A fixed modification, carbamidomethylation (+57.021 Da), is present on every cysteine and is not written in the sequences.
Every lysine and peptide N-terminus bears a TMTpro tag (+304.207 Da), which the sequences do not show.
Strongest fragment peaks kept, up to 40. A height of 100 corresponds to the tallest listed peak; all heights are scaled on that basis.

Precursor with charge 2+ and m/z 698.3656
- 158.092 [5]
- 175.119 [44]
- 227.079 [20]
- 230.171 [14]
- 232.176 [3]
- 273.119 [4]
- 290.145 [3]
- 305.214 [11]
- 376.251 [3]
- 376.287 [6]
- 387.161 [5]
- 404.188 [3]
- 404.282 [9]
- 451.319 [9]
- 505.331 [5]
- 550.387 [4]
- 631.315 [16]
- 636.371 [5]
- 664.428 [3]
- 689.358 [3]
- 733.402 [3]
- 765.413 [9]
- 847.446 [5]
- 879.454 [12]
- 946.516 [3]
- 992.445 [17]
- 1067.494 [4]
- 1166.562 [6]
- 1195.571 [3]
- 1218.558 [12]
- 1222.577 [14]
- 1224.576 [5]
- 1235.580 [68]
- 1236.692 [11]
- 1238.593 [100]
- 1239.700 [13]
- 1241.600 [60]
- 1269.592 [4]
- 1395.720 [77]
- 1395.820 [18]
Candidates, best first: {"VTMQ(deam)NLNDR": 0.99}
Mods: deamidation on Q4; Elemental formula: C51[13C]7H99N15[15N]2O20S; Monoisotopic mass: 1394.7149 Da; Precursor mass error: +1.3 ppm; Precursor neutral mass: 1394.717 Da; Order not shown by the fragments: none
Marked peaks: 175.119 -> y_1 | 290.145 -> y_2 | 404.188 -> y_3 | 631.315 -> y_5 | 992.445 -> y_8 | 404.282 -> b_1 | 505.331 -> b_2 | 636.371 -> b_3 | 765.413 -> b_4 | 879.454 -> b_5 | 158.092 -> y_1-NH3 | 273.119 -> y_2-NH3 | 387.161 -> y_3-NH3 | 376.287 -> a_1 | 689.358 -> p-H2O++ | 1395.720 -> p | 305.214 -> tag ion

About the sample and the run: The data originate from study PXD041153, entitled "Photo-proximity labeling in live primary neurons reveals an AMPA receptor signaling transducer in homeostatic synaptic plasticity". Source organism: Rattus norvegicus. Recorded for this sample: material: primary neurons. Digest: trypsin. Spectrometer: Orbitrap Exploris 480. Fragment m/z values are singly charged equivalents where a charge could be assigned, and as recorded otherwise.